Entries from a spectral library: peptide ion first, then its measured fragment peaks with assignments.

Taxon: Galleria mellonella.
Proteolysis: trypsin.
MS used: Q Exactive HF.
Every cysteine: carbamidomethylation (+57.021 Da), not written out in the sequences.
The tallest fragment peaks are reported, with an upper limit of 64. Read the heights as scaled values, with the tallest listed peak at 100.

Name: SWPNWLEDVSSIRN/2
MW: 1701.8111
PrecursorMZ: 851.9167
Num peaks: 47
201.12 5 int. SI
212.10 84 int. PN
230.93 4
242.15 5
243.14 5 int. LE
246.12 37 a2
265.12 4
272.14 6 y2-17
272.18 7
273.13 9
274.12 24 b2
280.13 4
289.16 9 y2
336.50 5
341.90 5
353.16 5 b3-18
366.87 4
370.19 7
381.16 11
398.18 57 int. WPN
402.24 6 y3
466.25 15
483.27 6
489.28 14 y4
511.27 8 int. PNWL
576.31 50 y5
640.31 7
658.36 6 y6-17
675.38 43 y6
707.35 8
715.36 32 y12^2+
737.33 7
755.34 9 int. PNWLED
757.39 6
790.41 46 y7
902.43 13 y8-17
919.45 100 y8
1015.50 8 y9-17
1032.54 83 y9
1218.62 55 y10
1220.61 10
1315.66 9
1316.64 8
1332.67 28 y11
1333.66 22
1412.70 15 y12-17
1429.71 50 y12
Assignment confidence: 99%

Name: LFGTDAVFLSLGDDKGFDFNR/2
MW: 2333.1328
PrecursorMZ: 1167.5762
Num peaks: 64
204.09 7
233.17 18 a2
261.16 15 b2
286.14 8 int. DAV
318.18 10 b3
345.14 14 int. GTDA
403.16 7
414.27 9
421.17 16 int. FGTD
436.23 63 y3
444.21 10
474.20 6
492.21 11
498.23 10
516.25 11 b5-18
534.25 11 b5
546.26 9
551.26 10 y4
560.27 11
563.28 8
573.27 14
577.30 9 a6
587.28 14 b6-18
588.29 8
591.28 13
605.29 9 b6
659.34 11
676.37 12 a7
686.35 16 b7-18
704.36 21 b7
752.36 6
755.35 25 y6
815.90 10 y14^2+
833.42 8 b8-18
851.43 12 b8
865.43 6 y15^2+
866.43 6
883.44 58 y7
888.47 15
888.96 11
900.95 9 y16^2+
998.47 41 y8
1037.50 10 y19^2+
1069.59 9
1113.50 12 y9
1159.07 7 prec-17^2+
1159.57 13 prec-17^2+ isotope
1170.52 58 y10
1198.64 6
1283.61 43 y11
1353.61 8 y12-17
1370.64 100 y12
1483.72 58 y13
1612.77 6 y14-18
1613.77 12 y14-17
1630.79 90 y14
1633.77 7
1729.86 17 y15
1730.86 23 y15 isotope
1800.90 10 y16
1801.88 8
1898.90 8
1915.93 6 y17
2074.98 8
Assignment confidence: 99%

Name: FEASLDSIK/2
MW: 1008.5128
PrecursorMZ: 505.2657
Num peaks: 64
201.12 77 int. SL
202.08 2
203.07 4 int. DS
203.09 3
204.10 3
215.14 2
229.12 26 int. LD
231.11 4
246.18 6
249.12 100 a2
254.15 6
258.14 2
260.20 9 y2
263.14 13
270.11 3
270.14 2
277.12 40 b2
298.14 7 int. SLD-18
300.16 6
316.15 13 int. SLD
333.12 5
334.11 2
343.17 7
347.23 23 y3
348.16 3 b3
367.16 2
377.22 4
383.19 3
385.17 6
387.19 8 int. ASLD
403.18 6 int. SLDS
419.00 5
428.26 4
438.20 4
455.26 3
456.20 9
456.27 5
459.20 3
462.26 18 y4
474.22 11
492.25 5
498.22 3
541.30 3
542.29 3
551.28 3
559.31 3
567.24 2
569.29 4
575.34 10 y5
578.30 7
579.29 9
585.25 4
591.32 4
619.32 3
662.37 28 y6
676.34 3
709.34 7
710.33 9
715.40 7 y7-18
733.41 100 y7
780.38 14
781.36 16
844.45 10 y8-18
862.45 32 y8
Assignment confidence: 99%

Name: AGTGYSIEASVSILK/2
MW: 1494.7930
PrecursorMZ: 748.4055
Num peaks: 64
201.12 8 int. SI
212.10 7 b3-18
221.09 8 int. GY
230.11 8 b3
241.13 8
243.11 7
247.11 11
260.20 22 y2
269.12 27 b4-18
277.12 5
287.14 9 b4
290.11 5 int. GYS-18
304.13 8 int. TGY-18
308.12 6 int. GYS
322.14 6 int. TGY
330.17 5
333.16 9
338.15 5
348.16 10
351.17 11
369.22 5
373.28 10 y3
383.19 5
387.17 6
391.16 6
401.20 6 int. SIEA
404.19 36
405.19 9
422.20 19 a5
432.19 18 b5-18
438.20 5
440.26 5
450.20 7 b5
451.23 9
452.22 9
456.21 7
460.31 35 y4
470.23 9
474.22 5
501.21 5
519.22 12 b6-18
551.28 12
559.38 11 y5
569.29 15
587.30 7
614.30 5
632.30 5 b7-18
638.32 6
646.42 24 y6
652.33 5
656.33 8
682.38 5
717.45 40 y7
751.40 6
759.35 5
790.84 9
828.48 9 y8-18
846.49 82 y8
959.58 45 y9
1028.60 7 y10-18
1046.61 100 y10
1101.50 5
1209.68 22 y11
1266.70 18 y12
Assignment confidence: 99%